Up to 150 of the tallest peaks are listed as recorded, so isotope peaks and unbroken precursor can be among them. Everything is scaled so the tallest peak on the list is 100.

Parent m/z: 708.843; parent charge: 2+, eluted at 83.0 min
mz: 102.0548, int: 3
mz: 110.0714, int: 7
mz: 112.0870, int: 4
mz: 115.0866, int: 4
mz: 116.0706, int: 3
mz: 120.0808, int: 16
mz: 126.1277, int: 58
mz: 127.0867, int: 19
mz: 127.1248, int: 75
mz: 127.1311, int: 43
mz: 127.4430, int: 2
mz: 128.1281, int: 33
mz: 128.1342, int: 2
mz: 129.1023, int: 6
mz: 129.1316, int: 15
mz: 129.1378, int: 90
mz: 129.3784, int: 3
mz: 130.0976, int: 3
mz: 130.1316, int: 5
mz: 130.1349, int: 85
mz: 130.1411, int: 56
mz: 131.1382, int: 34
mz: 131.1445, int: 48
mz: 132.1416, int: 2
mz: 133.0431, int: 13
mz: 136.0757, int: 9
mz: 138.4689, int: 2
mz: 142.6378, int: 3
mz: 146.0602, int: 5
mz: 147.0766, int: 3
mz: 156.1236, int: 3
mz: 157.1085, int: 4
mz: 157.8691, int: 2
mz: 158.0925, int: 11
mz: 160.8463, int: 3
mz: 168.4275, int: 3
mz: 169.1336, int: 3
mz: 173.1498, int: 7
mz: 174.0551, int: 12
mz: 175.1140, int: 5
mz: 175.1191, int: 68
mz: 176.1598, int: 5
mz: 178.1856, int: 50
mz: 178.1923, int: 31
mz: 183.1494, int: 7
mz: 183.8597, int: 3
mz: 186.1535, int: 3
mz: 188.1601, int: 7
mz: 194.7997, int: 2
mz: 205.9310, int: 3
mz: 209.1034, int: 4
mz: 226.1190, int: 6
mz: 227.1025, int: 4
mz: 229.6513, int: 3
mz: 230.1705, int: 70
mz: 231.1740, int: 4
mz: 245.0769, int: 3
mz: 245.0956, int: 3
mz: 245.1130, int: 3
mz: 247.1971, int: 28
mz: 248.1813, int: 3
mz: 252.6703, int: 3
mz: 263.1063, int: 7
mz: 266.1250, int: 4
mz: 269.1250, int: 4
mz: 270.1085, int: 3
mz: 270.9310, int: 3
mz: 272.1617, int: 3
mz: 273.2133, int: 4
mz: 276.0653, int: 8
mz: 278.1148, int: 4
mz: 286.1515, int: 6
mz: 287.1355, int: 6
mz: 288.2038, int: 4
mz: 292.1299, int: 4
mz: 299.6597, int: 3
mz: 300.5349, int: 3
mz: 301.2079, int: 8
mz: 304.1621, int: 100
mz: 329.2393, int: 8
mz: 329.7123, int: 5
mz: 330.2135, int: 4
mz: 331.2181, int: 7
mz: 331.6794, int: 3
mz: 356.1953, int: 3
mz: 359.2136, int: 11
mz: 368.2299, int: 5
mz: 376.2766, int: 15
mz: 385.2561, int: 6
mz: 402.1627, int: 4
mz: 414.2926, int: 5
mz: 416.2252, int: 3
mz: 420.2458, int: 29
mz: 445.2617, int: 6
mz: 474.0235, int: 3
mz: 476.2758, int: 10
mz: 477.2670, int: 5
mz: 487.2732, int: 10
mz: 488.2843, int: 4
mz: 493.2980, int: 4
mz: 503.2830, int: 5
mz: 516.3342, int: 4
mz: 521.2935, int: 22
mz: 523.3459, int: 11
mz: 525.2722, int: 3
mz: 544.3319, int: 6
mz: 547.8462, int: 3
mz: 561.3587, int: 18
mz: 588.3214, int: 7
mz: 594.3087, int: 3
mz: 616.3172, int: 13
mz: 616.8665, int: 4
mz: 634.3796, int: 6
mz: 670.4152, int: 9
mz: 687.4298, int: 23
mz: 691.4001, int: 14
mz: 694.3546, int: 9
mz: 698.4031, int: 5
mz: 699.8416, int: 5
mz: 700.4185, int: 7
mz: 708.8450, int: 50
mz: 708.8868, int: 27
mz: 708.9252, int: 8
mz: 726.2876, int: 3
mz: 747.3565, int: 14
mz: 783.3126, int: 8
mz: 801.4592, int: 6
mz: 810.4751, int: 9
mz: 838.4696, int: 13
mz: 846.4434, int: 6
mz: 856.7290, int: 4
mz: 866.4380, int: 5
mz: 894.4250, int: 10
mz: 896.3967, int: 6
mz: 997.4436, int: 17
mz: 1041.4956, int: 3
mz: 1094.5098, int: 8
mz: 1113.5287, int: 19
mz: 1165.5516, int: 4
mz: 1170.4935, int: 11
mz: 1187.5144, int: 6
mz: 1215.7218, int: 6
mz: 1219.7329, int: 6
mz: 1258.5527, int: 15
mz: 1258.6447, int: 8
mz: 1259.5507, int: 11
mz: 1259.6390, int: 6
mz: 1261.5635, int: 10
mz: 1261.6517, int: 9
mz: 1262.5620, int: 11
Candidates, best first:
- [TMT6plex]-W[Trp->Kynurenin]TLGFC[Carbamidomethyl]DER | probable, 90%
Modifications: a TMT 6/10/11-plex tag on the N-terminus, oxidation to kynurenine on W1 and carbamidomethylation on C6
Share of listed intensity explained: 58%
Bond coverage: 7 of 8
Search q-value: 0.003
Species: Homo sapiens
Observed mass: 1415.671 Da
Order taken from the database: C6-D7
Fragment annotation: 102.0548 Imm-E | 112.0870 Imm-R-NH3 | 120.0808 Imm-F | 126.1277 tag reporter | 127.1248 tag reporter | 127.1311 tag reporter | 128.1281 tag reporter | 128.1342 tag reporter | 129.1316 tag reporter | 129.1378 tag reporter | 130.1316 tag reporter | 130.1349 tag reporter | 130.1411 tag reporter | 131.1382 tag reporter | 131.1445 tag reporter | 132.1416 tag reporter 13C | 133.0431 Imm-C(cam) | 157.1085 y1-H2O | 158.0925 y1-NH3 | 175.1191 y1 | 230.1705 tag ion | 231.1740 tag ion 13C | 272.1617 internal TLG | 286.1515 y2-H2O | 287.1355 y2-NH3 | 304.1621 y2 | 402.1627 y3-NH3 | 420.2458 b1 | 493.2980 a2 | 503.2830 b2-H2O | 521.2935 b2 | 634.3796 b3 | 691.4001 b4 | 699.8416 precursor-H2O²⁺ | 708.8450 precursor²⁺ | 726.2876 y5 | 783.3126 y6 | 810.4751 a5 | 838.4696 b5 | 896.3967 y7 | 997.4436 y8 | 1113.5287 b7

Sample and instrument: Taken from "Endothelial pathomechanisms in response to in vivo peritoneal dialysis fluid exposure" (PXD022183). The sample was prepared from Homo sapiens. Proteins were proteolysed with trypsin. How were the spectra acquired? On Q Exactive, using HCD.